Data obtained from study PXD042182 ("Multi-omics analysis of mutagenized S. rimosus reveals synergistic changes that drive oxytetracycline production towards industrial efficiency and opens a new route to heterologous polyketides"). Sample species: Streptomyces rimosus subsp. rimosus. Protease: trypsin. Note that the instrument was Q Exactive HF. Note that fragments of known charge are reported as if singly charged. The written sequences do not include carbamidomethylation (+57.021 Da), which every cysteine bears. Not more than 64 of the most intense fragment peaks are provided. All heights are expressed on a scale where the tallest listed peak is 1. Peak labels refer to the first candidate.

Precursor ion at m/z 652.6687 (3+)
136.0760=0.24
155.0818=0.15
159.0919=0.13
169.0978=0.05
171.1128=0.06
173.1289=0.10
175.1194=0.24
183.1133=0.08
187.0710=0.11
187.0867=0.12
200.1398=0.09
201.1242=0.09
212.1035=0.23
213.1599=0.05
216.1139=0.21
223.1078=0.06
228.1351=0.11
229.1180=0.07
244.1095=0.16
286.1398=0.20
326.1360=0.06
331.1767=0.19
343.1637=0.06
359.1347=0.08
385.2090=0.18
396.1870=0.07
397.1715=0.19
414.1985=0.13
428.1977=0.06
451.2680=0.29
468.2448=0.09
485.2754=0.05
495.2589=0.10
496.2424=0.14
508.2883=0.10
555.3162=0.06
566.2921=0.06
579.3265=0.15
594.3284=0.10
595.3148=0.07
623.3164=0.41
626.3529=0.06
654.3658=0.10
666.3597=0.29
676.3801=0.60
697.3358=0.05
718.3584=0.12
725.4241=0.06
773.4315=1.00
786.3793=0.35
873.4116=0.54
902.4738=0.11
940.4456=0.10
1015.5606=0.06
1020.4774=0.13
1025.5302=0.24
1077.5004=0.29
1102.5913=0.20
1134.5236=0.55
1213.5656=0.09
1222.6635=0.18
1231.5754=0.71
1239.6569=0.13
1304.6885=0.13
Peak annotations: 175.1194 is y1 +R | 451.2680 is y3 +YL | 566.2921 is y4 +D | 623.3164 is y5 +G | 786.3793 is y6 +Y | 873.4116 is y7 +S | 1020.4774 is y8 +F | 1077.5004 is y9 +G | 1134.5236 is y10 +G | 1231.5754 is y11 +P | 228.1351 is b2 +QV | 343.1637 is b3 +D | 414.1985 is b4 +A | 725.4241 is b7 +VVL | 1213.5656 is y11-H2O | 326.1360 is b3-NH3 | 396.1870 is b4-H2O | 397.1715 is b4-NH3 | 495.2589 is b5-H2O | 496.2424 is b5-NH3 | 594.3284 is b6-H2O | 595.3148 is b6-NH3 | 200.1398 is a2 | 155.0818 is internal PG | 171.1128 is internal AV | 187.0710 is internal DA | 212.1035 is internal PGG | 213.1599 is internal VL | 286.1398 is internal VDA | 385.2090 is internal VDAV | 136.0760 is immonium Y
Best match: QVDAVVLPGGFSYGDYLR 0.99
Mods: none | Precursor error: +2.8 ppm | Share of listed intensity explained: 54% | Bonds covered: 13 of 17 | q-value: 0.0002 | Source protein: Phosphoribosylformylglycinamidine synthase subunit PurQ (purQ, A0ABY3Z311) | Protein positions: 42-59 | Order not shown by the fragments: Q1-V2, V5-L7, Y16-L17